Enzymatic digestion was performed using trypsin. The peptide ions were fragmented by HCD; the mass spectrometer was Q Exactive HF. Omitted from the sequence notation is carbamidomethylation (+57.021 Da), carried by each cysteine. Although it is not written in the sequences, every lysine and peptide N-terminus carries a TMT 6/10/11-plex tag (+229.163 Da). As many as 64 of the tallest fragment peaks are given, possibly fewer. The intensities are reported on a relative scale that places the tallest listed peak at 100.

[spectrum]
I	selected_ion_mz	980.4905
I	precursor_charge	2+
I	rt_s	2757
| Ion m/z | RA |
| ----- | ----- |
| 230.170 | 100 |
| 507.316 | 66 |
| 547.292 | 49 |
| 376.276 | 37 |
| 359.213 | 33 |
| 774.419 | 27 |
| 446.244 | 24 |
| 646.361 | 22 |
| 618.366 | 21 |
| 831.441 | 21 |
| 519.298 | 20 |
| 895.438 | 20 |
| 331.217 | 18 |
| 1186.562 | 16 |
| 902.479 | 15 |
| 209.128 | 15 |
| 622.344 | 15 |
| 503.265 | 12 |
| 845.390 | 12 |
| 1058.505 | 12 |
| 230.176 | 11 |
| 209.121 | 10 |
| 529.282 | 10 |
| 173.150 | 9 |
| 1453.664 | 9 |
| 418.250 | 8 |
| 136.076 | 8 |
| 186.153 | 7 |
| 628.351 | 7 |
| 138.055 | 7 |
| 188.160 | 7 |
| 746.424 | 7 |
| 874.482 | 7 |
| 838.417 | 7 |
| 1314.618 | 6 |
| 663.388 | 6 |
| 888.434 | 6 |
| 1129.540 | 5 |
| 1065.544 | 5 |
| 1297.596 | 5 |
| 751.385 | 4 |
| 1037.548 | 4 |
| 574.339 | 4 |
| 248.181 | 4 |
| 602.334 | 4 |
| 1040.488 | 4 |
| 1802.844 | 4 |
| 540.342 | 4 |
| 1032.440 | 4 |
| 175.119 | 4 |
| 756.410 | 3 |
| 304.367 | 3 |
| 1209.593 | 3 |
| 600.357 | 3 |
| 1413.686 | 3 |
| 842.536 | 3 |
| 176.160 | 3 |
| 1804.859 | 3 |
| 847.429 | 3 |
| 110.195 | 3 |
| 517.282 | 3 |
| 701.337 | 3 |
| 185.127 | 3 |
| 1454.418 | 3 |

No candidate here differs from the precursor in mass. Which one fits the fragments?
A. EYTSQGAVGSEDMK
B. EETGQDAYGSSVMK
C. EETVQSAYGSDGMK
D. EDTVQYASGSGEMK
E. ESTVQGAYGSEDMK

E, sequence ESTVQGAYGSEDMK. Ion matches (b and y): 10 for A, 4 for B, 4 for C, 4 for D and 21 for E.

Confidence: 99%
Ion assignments:
136.076 imm(Y)
230.170 tag ion
331.217 a1
359.213 b1
376.276 y1
418.250 a2
446.244 b2
507.316 y2
519.298 a3
529.282 b3-H2O
547.292 b3
618.366 a4
622.344 y3
628.351 b4-H2O
646.361 b4
746.424 a5
751.385 y4
756.410 b5-H2O
774.419 b5
831.441 b6
838.417 y5
874.482 a7
895.438 y6
902.479 b7
1037.548 a8
1040.488 y7-H2O
1058.505 y7
1065.544 b8
1129.540 y8
1186.562 y9
1209.593 b10
1297.596 y10-NH3
1314.618 y10
1413.686 y11
1453.664 b12